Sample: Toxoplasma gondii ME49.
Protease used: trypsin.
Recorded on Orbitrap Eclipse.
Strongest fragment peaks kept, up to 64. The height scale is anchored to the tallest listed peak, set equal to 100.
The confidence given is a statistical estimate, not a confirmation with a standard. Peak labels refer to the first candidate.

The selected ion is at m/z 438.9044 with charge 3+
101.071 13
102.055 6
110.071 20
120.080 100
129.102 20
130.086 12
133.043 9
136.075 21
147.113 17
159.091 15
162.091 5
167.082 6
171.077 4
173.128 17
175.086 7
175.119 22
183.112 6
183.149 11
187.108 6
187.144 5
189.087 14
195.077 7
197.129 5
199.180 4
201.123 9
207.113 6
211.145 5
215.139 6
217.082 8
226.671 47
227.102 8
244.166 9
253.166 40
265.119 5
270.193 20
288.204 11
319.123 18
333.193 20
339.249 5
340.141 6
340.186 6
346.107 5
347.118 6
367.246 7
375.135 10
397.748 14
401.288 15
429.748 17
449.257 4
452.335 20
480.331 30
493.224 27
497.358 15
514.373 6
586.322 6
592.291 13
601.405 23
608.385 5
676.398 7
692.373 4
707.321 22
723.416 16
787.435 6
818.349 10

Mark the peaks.
immonium Q = 101.071 | y1-H2O = 129.102 | y1-NH3 = 130.086 | immonium C(cam) = 133.043 | y1 = 147.113 | immonium W = 159.091 | b3-H2O(2+) = 175.119 | b2-NH3 = 253.166 | b2 = 270.193 | y2 = 333.193 | a3 = 339.249 | b3 = 367.246 | internal DVC[+57.0215] = 375.135 | a4 = 452.335 | b4 = 480.331 | y3 = 493.224 | y4 = 592.291 | b5 = 608.385 | y5 = 707.321 | b6 = 723.416 | y6-NH3 = 818.349

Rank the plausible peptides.
LRPLQDVC[+57.0215]WK (confidence 0.99)

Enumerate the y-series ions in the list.
y1, y2, y3, y4 and y5.

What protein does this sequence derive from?
RbAp48 (TGME49_264820, S8G7S1), residues 701 to 710.